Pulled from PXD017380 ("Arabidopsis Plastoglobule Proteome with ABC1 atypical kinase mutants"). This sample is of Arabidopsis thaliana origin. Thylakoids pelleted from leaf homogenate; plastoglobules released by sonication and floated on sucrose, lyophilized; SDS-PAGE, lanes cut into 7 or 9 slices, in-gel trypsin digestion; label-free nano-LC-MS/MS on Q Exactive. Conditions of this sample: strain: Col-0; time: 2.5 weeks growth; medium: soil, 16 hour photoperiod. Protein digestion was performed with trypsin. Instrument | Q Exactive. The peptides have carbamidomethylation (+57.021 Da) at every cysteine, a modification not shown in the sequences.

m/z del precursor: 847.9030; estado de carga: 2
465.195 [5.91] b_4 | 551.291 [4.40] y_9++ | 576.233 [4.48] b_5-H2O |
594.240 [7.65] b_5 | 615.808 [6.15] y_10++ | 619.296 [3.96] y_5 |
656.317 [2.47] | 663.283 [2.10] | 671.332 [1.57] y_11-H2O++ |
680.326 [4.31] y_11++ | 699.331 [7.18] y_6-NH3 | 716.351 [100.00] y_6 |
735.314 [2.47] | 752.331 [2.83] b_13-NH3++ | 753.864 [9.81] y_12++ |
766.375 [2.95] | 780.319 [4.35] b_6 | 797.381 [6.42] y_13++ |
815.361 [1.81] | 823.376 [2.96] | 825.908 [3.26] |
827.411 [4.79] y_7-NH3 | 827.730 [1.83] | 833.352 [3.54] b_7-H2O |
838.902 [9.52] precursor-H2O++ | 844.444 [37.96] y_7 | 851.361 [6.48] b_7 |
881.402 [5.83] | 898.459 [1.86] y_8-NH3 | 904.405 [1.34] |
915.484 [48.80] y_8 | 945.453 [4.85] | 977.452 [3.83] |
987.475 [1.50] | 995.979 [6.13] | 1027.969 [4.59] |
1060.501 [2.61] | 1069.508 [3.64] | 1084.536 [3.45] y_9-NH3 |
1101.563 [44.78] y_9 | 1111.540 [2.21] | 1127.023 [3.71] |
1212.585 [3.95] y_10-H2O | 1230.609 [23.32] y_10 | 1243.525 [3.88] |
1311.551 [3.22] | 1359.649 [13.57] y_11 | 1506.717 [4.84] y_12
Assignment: TSFEEWAKPGH(+15.99)FSR (40%); or TSFEEWAKP(+15.99)GHFSR (30%); or something else (30%)
Measured neutral mass: 1693.791 Da